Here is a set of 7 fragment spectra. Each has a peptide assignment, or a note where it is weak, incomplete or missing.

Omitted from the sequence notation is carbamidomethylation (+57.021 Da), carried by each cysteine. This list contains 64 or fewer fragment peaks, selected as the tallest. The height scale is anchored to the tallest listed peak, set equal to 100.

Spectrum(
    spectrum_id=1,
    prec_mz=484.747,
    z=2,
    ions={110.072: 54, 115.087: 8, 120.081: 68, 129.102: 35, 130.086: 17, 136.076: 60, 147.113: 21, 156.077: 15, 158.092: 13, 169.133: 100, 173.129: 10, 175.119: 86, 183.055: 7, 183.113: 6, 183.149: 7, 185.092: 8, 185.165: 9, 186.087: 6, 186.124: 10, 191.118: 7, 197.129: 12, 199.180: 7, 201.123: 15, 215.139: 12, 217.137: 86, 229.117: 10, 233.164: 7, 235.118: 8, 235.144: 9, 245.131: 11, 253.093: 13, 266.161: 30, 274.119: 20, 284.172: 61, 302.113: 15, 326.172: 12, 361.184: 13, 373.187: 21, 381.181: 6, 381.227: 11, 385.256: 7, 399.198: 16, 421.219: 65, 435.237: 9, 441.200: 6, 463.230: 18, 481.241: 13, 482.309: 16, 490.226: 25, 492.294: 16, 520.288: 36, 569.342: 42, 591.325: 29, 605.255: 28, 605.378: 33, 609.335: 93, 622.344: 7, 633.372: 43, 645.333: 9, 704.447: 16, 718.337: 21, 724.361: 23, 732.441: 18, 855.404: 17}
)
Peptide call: unassigned

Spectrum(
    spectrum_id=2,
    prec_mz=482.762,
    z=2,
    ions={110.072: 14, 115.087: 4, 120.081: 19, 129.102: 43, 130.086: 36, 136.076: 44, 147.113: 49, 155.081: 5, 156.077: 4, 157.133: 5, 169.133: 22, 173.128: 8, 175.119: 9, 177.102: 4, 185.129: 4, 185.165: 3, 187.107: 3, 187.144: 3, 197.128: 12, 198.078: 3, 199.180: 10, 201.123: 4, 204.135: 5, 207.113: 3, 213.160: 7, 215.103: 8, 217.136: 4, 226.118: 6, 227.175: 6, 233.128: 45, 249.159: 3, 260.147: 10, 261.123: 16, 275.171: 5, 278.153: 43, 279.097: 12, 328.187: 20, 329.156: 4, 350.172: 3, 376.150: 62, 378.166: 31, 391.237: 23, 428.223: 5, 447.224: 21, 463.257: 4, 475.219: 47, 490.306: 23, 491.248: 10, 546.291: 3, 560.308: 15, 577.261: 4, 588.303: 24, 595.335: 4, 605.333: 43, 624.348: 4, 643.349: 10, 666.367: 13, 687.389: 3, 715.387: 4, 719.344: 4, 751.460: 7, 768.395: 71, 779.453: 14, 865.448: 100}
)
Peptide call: VPYDVLMK (prob. 0.99)
Labelled peaks:
y1	147.113
y2	278.153
y3	391.237
y4	490.306
y5	605.333
y6	768.395
y7	865.448
b2	197.128
b4	475.219
y1-H2O	129.102
y1-NH3	130.086
y2-NH3	261.123
y5-NH3	588.303
a2	169.133
a4	447.224
VL-CO internal	185.165
DV-CO internal	187.107
VL internal	213.160
DV internal	215.103
YD internal	279.097
DVL internal	328.187
PYD internal	376.150
YDV internal	378.166
YDVL internal	491.248
PYDVLM internal	719.344
imm(Y)	136.076

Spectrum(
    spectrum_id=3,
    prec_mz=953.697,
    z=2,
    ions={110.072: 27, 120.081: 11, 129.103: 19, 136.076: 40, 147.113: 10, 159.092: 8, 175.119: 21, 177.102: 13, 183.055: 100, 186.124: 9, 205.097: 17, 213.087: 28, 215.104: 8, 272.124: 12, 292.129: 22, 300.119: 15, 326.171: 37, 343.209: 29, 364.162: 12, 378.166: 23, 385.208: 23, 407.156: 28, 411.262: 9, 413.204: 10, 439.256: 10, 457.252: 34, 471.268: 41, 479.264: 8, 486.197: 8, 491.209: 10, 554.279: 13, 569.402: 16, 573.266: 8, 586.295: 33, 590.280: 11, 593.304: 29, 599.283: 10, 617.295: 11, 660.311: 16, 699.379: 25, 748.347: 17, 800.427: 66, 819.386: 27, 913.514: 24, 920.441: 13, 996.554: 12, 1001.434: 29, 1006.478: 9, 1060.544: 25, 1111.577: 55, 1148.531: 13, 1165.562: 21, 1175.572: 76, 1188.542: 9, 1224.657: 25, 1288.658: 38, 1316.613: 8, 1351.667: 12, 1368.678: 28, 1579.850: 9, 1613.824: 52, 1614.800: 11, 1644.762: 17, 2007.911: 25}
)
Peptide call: no peptide assigned

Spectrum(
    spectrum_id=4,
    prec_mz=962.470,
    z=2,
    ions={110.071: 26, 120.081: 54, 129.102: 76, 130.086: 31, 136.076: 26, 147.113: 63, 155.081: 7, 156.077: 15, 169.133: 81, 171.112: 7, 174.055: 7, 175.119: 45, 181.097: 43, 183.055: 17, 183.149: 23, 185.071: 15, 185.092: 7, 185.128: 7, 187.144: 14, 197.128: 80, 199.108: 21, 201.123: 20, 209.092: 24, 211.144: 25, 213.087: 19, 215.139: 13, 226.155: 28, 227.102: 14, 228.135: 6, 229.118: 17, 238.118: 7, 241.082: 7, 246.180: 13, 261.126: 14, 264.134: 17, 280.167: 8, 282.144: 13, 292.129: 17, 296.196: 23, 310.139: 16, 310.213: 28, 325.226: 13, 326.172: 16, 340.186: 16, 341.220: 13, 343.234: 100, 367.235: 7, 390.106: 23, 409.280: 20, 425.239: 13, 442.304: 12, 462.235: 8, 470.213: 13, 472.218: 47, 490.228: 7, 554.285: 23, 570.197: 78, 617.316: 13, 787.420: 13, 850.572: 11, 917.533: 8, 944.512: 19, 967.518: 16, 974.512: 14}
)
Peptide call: no confident match

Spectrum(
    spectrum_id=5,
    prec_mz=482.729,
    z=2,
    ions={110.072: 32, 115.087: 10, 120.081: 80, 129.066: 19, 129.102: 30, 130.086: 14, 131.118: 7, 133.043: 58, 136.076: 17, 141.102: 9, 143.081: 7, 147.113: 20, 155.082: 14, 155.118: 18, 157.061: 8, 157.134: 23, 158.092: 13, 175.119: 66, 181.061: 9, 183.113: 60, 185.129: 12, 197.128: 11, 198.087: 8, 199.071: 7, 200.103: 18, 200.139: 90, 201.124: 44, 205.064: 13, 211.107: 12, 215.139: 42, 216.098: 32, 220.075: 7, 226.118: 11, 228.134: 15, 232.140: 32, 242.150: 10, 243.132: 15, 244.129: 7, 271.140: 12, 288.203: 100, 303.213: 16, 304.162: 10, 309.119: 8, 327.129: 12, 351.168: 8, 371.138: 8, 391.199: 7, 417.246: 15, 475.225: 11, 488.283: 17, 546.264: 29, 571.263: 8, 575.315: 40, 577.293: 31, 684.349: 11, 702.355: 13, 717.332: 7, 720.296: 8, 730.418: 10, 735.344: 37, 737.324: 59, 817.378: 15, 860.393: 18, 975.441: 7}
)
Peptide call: NLCSSDLR (prob. 0.75)
Labelled peaks:
y1	175.119
y2	288.203
y5	577.293
y6	737.324
b2	228.134
y1-NH3	158.092
y6-NH3	720.296
b2-NH3	211.107
b3-NH3	371.138
a2	200.139
imm(C(cam))	133.043

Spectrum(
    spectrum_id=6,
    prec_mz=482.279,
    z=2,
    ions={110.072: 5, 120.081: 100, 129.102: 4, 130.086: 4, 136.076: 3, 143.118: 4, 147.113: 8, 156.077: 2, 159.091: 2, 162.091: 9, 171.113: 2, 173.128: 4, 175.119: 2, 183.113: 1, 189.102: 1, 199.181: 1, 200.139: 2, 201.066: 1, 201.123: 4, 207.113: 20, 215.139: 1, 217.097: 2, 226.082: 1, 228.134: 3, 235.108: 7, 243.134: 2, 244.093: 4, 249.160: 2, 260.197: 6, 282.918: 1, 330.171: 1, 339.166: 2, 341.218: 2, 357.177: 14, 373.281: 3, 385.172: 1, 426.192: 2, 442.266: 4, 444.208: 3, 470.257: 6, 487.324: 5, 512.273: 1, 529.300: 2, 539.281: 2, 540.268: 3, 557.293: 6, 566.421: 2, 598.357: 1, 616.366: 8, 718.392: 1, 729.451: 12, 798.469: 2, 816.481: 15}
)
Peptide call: FSLENLIK (prob. 0.99)
Labelled peaks:
y1	147.113
y2	260.197
y3	373.281
y4	487.324
y5	616.366
y6	729.451
y7	816.481
b2	235.108
y1-H2O	129.102
y1-NH3	130.086
y5-H2O	598.357
y7-H2O	798.469
b2-H2O	217.097
a2	207.113
SL-CO internal	173.128
SL-H2O internal	183.113
NL-CO internal	200.139
SL internal	201.123
LE-CO internal	215.139
EN-H2O internal	226.082
NL internal	228.134
LE internal	243.134
EN internal	244.093
LEN-H2O internal	339.166
NLI internal	341.218
LEN internal	357.177
SLEN internal	444.208
imm(F)	120.081

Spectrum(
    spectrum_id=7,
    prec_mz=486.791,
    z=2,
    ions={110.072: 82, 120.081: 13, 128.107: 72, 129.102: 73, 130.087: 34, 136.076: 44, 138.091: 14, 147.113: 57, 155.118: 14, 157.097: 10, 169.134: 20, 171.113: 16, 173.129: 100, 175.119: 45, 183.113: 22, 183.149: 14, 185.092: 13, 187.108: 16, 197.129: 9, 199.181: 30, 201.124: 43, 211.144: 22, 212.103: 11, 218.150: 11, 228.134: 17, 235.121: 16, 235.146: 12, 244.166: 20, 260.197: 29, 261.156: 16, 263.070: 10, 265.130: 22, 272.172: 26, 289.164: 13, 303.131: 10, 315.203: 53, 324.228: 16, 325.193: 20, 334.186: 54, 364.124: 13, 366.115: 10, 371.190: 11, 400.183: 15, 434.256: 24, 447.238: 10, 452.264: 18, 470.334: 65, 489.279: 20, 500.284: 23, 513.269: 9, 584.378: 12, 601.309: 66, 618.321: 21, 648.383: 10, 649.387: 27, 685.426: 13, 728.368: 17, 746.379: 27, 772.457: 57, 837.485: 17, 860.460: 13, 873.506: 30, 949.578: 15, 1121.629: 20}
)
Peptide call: VTSTNPLLK (prob. 0.99)
Labelled peaks:
y1	147.113
y2	260.197
y4	470.334
y5	584.378
y6	685.426
y7	772.457
y8	873.506
b2	201.124
y1-H2O	129.102
y1-NH3	130.087
b2-H2O	183.113
b4-H2O	371.190
a2	173.129
STN internal	303.131
PLL internal	324.228
STNP internal	400.183

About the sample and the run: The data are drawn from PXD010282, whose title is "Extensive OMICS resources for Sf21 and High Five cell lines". Organisms in this study: Spodoptera frugiperda and Trichoplusia ni. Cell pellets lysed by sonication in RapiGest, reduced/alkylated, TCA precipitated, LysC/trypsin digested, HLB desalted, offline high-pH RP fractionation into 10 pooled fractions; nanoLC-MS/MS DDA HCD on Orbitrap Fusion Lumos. Enzyme: trypsin. Where isotope peaks gave a fragment's charge, it was converted to its singly charged m/z.